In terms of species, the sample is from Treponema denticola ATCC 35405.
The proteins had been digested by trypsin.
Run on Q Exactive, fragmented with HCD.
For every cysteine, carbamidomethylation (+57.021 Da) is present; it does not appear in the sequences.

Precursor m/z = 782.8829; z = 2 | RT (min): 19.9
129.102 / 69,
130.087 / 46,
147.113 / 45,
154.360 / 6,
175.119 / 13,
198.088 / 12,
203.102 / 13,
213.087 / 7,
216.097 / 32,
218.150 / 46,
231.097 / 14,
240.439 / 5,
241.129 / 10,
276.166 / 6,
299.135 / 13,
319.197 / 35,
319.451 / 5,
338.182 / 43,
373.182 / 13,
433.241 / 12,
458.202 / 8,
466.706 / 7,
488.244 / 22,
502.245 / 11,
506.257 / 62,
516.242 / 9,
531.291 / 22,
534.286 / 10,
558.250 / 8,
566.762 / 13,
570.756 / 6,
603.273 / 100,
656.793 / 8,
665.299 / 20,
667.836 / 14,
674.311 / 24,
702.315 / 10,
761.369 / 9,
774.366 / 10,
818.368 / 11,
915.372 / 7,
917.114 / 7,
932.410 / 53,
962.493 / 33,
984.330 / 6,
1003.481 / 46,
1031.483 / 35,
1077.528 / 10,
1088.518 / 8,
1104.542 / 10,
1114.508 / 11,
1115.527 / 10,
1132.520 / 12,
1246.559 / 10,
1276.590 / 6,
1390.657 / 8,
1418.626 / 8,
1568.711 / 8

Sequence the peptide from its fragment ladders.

A precursor at m/z 782.8829 with charge 2+ means a neutral mass of 1563.751 Da.

y ions, from the C-terminus, starting at water plus a proton (19.018):
y1 147.113: +128.095 = K
y2 218.150: +71.037 = A
y3 319.197: +101.047 = T
y4 433.241: +114.044 = N
y5 534.286: +101.045 = T
y ion 962.493: +428.207 = residues left unassigned
y ion 1077.528: +115.035 = D
MH+ - last y ion: 487.23 = residues left unassigned

b ladder, starting at 1.007 for a proton, read from the N-terminus:
b2 231.097: +230.090 = possibly E + T, or M + V (order not shown)
b4 488.244: +257.147 = possibly E + K, or R + T (order not shown)
b5 603.273: +115.029 = D
b6 674.311: +71.038 = A
b8 818.368: +144.057 = possibly G + S (order not shown)
b9 932.410: +114.042 = N
b10 1031.483: +99.073 = V
b11 1132.520: +101.037 = T
b12 1246.559: +114.039 = N
b14 1418.626: +172.067 = possibly A + T, or D + G (order not shown)
Mass difference, last b ion to MH+ minus H2O: 128.12 = K

So far the sequence reads (230.090 Da)(257.147 Da)DA(144.057 Da)NVTNTAK, with masses in place of the unread parts.

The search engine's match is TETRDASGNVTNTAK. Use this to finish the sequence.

- TE: calculated 230.090, observed 230.090
- TR: calculated 257.149, observed 257.147
- SG: calculated 144.053, observed 144.057
Total: 1563.749 Da calculated, 1563.751 Da from the precursor.

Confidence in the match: 0.99
Ion assignments:
147.113 → y1
218.150 → y2
319.197 → y3
433.241 → y4
534.286 → y5
962.493 → y10
1077.528 → y11
667.836 → y13++
231.097 → b2
488.244 → b4
603.273 → b5
674.311 → b6
818.368 → b8
932.410 → b9
466.706 → b9++
1031.483 → b10
516.242 → b10++
1132.520 → b11
566.762 → b11++
1246.559 → b12
1418.626 → b14
129.102 → y1-H2O
130.087 → y1-NH3
213.087 → b2-H2O
915.372 → b9-NH3
458.202 → b9-NH3++
1114.508 → b11-H2O
558.250 → b11-NH3++
665.299 → b13-H2O++
203.102 → a2
1003.481 → a10
1390.657 → a14
774.366 → parent-NH3++
198.088 → int TN-H2O
216.097 → int TN
373.182 → int TRD